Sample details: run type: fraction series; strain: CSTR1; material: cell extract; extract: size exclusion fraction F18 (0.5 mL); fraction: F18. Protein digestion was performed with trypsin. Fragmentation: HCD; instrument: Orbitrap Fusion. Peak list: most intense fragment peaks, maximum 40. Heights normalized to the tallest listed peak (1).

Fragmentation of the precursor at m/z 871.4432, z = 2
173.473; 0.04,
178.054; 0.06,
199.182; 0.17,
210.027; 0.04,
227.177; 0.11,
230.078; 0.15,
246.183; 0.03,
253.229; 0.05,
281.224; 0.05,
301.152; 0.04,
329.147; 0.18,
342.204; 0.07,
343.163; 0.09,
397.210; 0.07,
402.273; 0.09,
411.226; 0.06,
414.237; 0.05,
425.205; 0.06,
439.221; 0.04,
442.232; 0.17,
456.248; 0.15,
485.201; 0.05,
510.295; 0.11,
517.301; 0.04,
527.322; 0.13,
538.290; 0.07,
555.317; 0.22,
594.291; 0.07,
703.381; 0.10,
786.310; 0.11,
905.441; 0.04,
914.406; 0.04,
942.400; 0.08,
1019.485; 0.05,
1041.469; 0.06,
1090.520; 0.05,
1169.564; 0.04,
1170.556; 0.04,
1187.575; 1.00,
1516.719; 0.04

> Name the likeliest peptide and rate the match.
LIDNVPANSDWDGVVK [very strong]

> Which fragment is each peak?
ion	m/z
y2	246.183
y4	402.273
y5	517.301
y6	703.381
y8	905.441
y9	1019.485
y10	1090.520
y11	1187.575
y11++	594.291
b2	227.177
b3	342.204
b4	456.248
b5	555.317
y11-H2O	1169.564
y11-NH3	1170.556
b4-NH3	439.221
b5-NH3	538.290
a2	199.182
a5	527.322
int(DN)	230.078
int(DNV)	329.147
int(IDN)	343.163
int(IDNV)	442.232
int(PANSD)	485.201

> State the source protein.
Small ribosomal subunit protein bS6 (RpsF, Q1Q7G9, Kuenenia stuttgartiensis), residues 9 to 24.

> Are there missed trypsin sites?
Missed sites: 0.